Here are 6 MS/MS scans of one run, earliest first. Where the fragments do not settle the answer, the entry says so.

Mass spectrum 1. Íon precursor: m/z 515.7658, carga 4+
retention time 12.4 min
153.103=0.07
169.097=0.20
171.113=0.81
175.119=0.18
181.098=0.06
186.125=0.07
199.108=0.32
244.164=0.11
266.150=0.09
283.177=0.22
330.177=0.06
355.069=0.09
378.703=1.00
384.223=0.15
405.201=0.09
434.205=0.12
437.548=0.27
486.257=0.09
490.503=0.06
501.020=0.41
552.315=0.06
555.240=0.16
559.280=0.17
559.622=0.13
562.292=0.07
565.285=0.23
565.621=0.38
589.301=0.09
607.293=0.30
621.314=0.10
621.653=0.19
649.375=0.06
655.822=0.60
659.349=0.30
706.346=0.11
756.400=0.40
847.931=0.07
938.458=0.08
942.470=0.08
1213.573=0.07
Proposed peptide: TPPAPK(+57.02)TPPSSGEPPKSGDR 0.70
What each peak is: 169.097: int PA; 171.113: a2; 175.119: y1; 181.098: b2-H2O; 199.108: b2; 266.150: int PPA; 283.177: int PK(+57.02); 330.177: y6²⁺; 378.703: y7²⁺; 384.223: int PK(+57.02)T; 405.201: y12³⁺; 434.205: y4; 437.548: y13³⁺; 490.503: y19⁴⁺; 552.315: int PAPK(+57.02)T; 555.240: int PPSSGE; 562.292: y5; 565.285: y16³⁺; 565.621: y16³⁺+i; 607.293: y12²⁺; 621.314: y18³⁺; 621.653: y18³⁺+i; 649.375: b6; 655.822: y13²⁺; 659.349: y6; 706.346: y14²⁺; 756.400: y7; 942.470: y9; 1213.573: y12

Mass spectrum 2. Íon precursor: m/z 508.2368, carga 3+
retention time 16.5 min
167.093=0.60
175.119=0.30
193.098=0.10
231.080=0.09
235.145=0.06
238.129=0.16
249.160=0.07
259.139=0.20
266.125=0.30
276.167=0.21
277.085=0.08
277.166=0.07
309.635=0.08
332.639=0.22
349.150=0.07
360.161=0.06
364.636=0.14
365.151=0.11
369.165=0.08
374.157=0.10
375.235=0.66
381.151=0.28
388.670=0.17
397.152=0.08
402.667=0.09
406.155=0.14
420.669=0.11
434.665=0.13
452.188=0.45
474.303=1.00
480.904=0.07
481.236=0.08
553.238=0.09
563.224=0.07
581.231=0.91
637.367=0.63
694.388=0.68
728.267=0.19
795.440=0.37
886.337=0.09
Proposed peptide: H(+57.02)ADAEM(+15.99)TGYVVTR 0.45 or (+57.02)-HADAEM(+15.99)TGYVVTR 0.25
Too few site-determining ions to place the modification firmly.
What each peak is under the best match: 167.093: a1; 175.119: y1; 238.129: a2; 259.139: y2-NH3; 266.125: b2; 276.167: y2; 277.085: int EM(+15.99); 364.636: b6²⁺; 375.235: y3; 381.151: b3; 406.155: b7-H2O²⁺; 434.665: b8-H2O²⁺; 452.188: b4; 474.303: y4; 553.238: a5; 563.224: b5-H2O; 581.231: b5; 637.367: y5; 694.388: y6; 728.267: b6; 795.440: y7; 886.337: b8

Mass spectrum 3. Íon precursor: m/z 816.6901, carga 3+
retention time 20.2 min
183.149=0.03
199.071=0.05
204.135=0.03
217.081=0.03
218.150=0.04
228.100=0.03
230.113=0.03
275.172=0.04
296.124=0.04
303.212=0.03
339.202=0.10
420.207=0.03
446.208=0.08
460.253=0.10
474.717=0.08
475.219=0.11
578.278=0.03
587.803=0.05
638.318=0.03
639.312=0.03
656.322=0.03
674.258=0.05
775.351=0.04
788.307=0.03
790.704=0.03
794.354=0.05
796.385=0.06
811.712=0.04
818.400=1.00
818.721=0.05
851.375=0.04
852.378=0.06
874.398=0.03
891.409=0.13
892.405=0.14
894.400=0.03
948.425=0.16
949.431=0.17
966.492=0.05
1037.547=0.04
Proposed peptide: ESPLQTPTEDGSEEPGSETSD(+57.02)AK 0.20 or ESPLQTPTEDGSEEPGSE(+57.02)TSDAK 0.10 or ESPLQTPTEDGSEEPGSETSDAK(+57.02) 0.05
Too few site-determining ions to place the modification firmly.
What each peak is under the best match: 199.071: b2-H2O; 217.081: b2; 218.150: y2; 230.113: y4-H2O²⁺; 296.124: b3-H2O; 474.717: y9²⁺; 578.278: y5; 638.318: b6-H2O; 656.322: b6; 794.354: y7; 851.375: y8; 948.425: y9; 949.431: y9+i

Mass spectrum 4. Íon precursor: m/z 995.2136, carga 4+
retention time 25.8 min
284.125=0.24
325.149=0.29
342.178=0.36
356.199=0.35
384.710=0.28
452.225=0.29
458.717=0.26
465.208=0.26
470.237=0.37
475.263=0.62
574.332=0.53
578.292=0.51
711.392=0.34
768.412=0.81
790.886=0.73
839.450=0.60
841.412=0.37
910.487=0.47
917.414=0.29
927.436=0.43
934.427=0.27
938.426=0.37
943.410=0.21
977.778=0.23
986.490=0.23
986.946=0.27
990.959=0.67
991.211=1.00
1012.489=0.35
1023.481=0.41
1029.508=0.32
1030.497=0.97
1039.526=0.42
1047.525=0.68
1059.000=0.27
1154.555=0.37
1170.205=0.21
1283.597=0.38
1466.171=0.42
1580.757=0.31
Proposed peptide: QAAAQPHTEIPEGTTAEEAGIGDTPSLEDEAAGHVTQAR with a sodium ion in place of a proton (+21.982 Da); the site is not settled 0.40
What each peak is: 284.125: int PEG; 325.149: b4-NH3; 342.178: b4; 356.199: y6²⁺; 384.710: y7²⁺; 452.225: b5-H2O; 458.717: b9-H2O²⁺; 465.208: int PHTE; 470.237: b5; 475.263: y4; 574.332: y5; 578.292: int PHTEI; 711.392: y6; 768.412: y7; 790.886: y15²⁺; 839.450: y8; 841.412: y16²⁺; 910.487: y9; 917.414: b9-NH3; 927.436: y18²⁺; 977.778: y29³⁺; 990.959: precursor-NH3⁴⁺; 991.211: precursor-NH3⁴⁺+i; 1012.489: y20²⁺; 1029.508: b10-H2O; 1030.497: b10-NH3; 1039.526: y10; 1047.525: b10; 1154.555: y11; 1170.205: y34³⁺; 1283.597: y12; 1466.171: y29²⁺; 1580.757: y15

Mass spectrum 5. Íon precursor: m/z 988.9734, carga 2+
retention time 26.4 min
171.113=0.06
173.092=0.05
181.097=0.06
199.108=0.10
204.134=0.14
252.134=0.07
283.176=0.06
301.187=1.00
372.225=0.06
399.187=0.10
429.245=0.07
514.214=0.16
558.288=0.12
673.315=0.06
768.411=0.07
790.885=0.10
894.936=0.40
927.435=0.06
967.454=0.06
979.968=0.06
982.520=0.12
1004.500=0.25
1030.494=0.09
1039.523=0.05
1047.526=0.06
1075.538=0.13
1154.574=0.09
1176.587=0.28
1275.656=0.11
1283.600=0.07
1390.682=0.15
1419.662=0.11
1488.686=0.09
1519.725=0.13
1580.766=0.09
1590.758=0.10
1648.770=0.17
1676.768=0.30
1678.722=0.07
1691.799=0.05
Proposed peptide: no confident match

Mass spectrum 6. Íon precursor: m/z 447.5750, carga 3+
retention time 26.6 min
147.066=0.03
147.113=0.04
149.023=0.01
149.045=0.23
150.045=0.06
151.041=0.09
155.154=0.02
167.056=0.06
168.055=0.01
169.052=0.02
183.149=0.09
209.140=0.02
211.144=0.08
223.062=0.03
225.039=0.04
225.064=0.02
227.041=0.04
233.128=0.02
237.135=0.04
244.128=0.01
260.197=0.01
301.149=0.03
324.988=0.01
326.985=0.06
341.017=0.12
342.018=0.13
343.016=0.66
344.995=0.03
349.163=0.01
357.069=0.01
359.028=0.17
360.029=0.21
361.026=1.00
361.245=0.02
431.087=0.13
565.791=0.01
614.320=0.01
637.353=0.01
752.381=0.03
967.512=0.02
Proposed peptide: (+26.02)-IAYSKDFETLK 0.35
What each peak is: 147.113: y1; 183.149: a2; 211.144: b2; 237.135: y4-NH3²⁺; 260.197: y2; 361.245: y3; 565.791: y9²⁺; 637.353: y5; 752.381: y6; 967.512: y8

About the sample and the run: The analysed material came from Homo sapiens. Protease: trypsin. MS instrument: Orbitrap Exploris 480 | fragmentation: HCD.